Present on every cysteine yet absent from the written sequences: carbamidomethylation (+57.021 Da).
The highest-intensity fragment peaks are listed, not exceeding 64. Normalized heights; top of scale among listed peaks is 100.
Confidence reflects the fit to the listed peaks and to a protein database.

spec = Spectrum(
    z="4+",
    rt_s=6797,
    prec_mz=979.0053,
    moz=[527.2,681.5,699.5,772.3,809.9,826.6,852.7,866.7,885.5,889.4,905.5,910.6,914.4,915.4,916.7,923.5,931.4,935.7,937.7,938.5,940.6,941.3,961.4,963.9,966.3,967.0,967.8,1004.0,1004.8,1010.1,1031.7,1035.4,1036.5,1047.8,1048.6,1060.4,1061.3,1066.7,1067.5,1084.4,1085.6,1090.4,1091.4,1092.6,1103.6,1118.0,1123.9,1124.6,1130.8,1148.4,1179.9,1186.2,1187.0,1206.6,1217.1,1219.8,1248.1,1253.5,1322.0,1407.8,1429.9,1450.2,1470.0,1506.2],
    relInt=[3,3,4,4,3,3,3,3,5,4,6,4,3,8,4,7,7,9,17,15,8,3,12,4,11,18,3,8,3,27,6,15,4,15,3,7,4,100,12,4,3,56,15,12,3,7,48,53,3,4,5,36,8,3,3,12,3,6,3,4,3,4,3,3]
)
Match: GVTTWTAGLESPGHSHLLGSGPVEIGELVDEGKENVIK 0.90
Calculated monoisotopic mass: 3911.9905 Da; Precursor mass error: +0.4 ppm; Matched intensity: 44%; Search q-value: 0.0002; Source protein: 2-dehydropantoate 2-reductase (apbA, A0A0H3KAD7); Observed mass: 3911.992 Da
Peaks accounted for:
- 1066.7: y31+++
- 1090.4: y32+++
- 1123.9: y33+++
- 1186.2: b24++
- 937.7: y27+++
- 1035.4: y20++
- 1219.8: y35+++
- 1148.4: y22++
- 1429.9: y13
- 809.9: b16++
- 1130.8: y10
- 527.2: b5-H2O
- 1103.6: b11

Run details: Species of origin: Staphylococcus aureus subsp. aureus str. Newman. Recorded for this sample: strain: Newman; material: cells; medium: chemically defined medium without methionine; treatment: methionine addition after methionine deprivation; dose: 10 mM methionine; time: 240 min after methionine addition; method: Orbitrap Elite, label-free. Digestion of the proteins employed trypsin. Precursor fragmentation: CID. MS2 resolution: low (0.5 m/z tolerance).